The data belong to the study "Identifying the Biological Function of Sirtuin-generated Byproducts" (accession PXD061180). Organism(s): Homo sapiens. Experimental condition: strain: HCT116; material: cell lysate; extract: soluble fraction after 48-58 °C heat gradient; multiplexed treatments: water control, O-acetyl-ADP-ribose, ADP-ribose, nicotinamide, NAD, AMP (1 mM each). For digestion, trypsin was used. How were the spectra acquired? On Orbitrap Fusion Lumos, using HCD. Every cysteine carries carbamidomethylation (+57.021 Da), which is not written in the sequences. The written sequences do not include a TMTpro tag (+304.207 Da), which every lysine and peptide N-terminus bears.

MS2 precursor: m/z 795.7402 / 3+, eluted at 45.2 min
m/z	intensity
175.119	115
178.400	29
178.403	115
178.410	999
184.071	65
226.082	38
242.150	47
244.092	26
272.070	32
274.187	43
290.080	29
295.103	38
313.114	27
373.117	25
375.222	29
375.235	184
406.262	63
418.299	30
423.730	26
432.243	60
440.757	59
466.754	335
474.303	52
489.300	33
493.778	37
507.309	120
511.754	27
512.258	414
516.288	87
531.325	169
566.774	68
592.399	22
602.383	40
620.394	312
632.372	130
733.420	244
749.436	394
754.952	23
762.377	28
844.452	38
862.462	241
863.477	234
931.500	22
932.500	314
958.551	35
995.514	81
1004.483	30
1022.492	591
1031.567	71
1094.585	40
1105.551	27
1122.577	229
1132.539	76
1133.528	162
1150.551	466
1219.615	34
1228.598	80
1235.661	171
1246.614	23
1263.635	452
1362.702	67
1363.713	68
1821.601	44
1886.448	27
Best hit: TTLENCVLQCETTGVTVR (99%)
Formula: C92[13C]7H170N26[15N]2O35S2; Calculated monoisotopic mass: 2384.2000 Da; Intensity explained: 62%; Bond coverage: 17 of 17; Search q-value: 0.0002; Source protein: SHC SH2 domain-binding protein 1 (SHCBP1, Q8NEM2); Protein's organism: Homo sapiens
Fragment assignments: 1022.492: y9+; 1150.551: y10+; 1263.635: y11+; 749.436: b4+; 620.394: b3+; 733.420: y7+; 862.462: y8+; 863.477: b5+; 1122.577: b7+; 375.235: y3+; 1235.661: b8+; 531.325: y5+; 1133.528: y10-NH3+; 632.372: y6+; 507.309: b2+; 175.119: y1+; 1132.539: y10-H2O+; 1363.713: b9+; 566.774: y10-H2O++; 1362.702: y12+; 406.262: b1+; 474.303: y4+; 242.150: int(LQ); 274.187: y2+; 602.383: b3-H2O+; 1094.585: a7+; 226.082: int(EN-H2O); 844.452: y8-H2O+; 489.300: b2-H2O+; 272.070: int(CE-H2O); 1004.483: y9-H2O+; 290.080: int(CE); 511.754: y9++; 1105.551: b7-NH3+; 244.092: int(EN); 1246.614: y11-NH3+; 592.399: a3+